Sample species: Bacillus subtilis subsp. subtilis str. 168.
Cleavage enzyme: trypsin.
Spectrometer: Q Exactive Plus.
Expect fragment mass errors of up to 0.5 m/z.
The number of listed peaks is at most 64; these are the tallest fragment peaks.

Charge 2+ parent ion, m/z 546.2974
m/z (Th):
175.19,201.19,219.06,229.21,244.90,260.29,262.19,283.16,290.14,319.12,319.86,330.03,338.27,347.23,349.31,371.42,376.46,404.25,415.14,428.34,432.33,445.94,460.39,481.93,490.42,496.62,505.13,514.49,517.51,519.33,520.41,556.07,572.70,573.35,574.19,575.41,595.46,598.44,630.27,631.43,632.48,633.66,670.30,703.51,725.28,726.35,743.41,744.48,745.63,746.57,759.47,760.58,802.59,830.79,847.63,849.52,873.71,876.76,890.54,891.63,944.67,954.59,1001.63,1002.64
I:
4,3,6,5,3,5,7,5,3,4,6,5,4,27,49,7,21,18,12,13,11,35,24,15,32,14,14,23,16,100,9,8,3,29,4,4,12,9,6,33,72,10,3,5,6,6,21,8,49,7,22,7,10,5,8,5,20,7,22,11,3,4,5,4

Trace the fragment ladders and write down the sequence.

The uncharged mass of the precursor at m/z 546.2974 (2+) is 1090.580 Da.

Series: y; read from: C-terminus; start: water plus a proton (19.018):
y1 175.19: +156.17 = R
y2 262.19: +87.00 = S
y3 349.31: +87.12 = S
y5 519.33: +170.02 = a gap that fits A + V, or G + L/I (order open)
y6 632.48: +113.15 = L/I
y7 745.63: +113.15 = L/I
y8 873.71: +128.08 = K/Q
y9 944.67: +70.96 = A
Delta (MH+ - last y): 146.92 = a gap consistent with F, or M(+15.99)

b fragments, read from the N-terminus, starting with one proton (1.007):
b2 219.06: +218.05 = a gap that fits A + F, or A + M(+15.99), or M + S (order open)
b3 347.23: +128.17 = K/Q
b4 460.39: +113.16 = L/I
b5 573.35: +112.96 = L/I
b6 630.27: +56.92 = G
b7 743.41: +113.14 = L/I
Last b -> MH+ - H2O (whole peptide): 330.17 = an unresolved gap

So far the sequence reads (146.92 Da)A(K/Q)LLGLSSR, with masses in place of the unread parts. Any L could be I.

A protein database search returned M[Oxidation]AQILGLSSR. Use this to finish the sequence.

146.92 Da is M[Oxidation], whose residues add up to 147.035.
The whole peptide comes to 1090.580 Da, against 1090.580 measured.

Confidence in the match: 99%
Fragment ions:
- 175.19: y1
- 201.19: b2-H2O
- 219.06: b2
- 260.29: y5++
- 262.19: y2
- 319.12: a3
- 347.23: b3
- 349.31: y3
- 432.33: a4
- 460.39: b4
- 519.33: y5
- 520.41: y5 isotope
- 573.35: b5
- 574.19: b5 isotope
- 630.27: b6
- 632.48: y6
- 633.66: y6 isotope
- 726.35: b7-NH3
- 743.41: b7
- 744.48: b7 isotope
- 745.63: y7
- 746.57: y7 isotope
- 802.59: a8
- 873.71: y8
- 944.67: y9